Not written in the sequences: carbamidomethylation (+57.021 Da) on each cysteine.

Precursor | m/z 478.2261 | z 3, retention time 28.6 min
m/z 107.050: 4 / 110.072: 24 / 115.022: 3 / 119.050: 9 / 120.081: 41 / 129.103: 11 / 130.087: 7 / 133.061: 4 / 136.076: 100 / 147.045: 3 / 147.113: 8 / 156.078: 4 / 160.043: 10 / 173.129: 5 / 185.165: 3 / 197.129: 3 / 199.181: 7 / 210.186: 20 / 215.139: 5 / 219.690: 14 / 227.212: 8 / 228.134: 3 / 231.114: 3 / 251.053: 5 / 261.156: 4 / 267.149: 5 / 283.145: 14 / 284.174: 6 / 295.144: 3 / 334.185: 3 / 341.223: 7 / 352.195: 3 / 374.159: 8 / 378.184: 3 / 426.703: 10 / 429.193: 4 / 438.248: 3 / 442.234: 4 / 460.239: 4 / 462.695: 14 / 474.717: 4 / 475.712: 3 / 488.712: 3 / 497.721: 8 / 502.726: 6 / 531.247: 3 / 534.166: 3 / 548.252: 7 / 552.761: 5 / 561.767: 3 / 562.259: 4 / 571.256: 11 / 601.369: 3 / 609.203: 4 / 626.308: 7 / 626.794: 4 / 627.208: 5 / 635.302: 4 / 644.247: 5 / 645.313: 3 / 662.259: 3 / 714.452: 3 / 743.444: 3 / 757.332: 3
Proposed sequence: YFFTVIDAPGHK + a potassium ion in place of a proton (+37.956 Da) (site open) - 0.90
Protein: Elongation factor 1-alpha (PF3D7_1357000, Q8I0P6)
Location: 85-96
Measured neutral mass: 1431.656 Da
Peaks accounted for: {"Imm-Y": 136.076, "Imm-F": 120.081, "Imm-H": 110.072, "a2": 283.145, "y1-H2O": 129.103, "y1": 147.113, "y1-NH3": 130.087, "y11-H2O++": 626.308, "y2": 284.174, "y2-NH3": 267.149, "y10-H2O++": 552.761, "y6-H2O": 644.247, "y11-NH3++": 626.794, "y8-NH3++": 429.193, "y11++": 635.302, "int(FF)": 295.144, "y10++": 561.767, "y7-H2O": 757.332, "y4": 438.248, "y6": 662.259}

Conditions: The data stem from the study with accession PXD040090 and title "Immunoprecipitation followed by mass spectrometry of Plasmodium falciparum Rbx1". Sample species: Plasmodium falciparum 3D7. The sample: genotype: episomal PfRbx1-myc expression; treatment: Myc-Trap immunoprecipitation; extract: anti-Myc immunoprecipitate eluate. The digesting enzyme was trypsin. Which instrument and fragmentation? Q Exactive HF and HCD.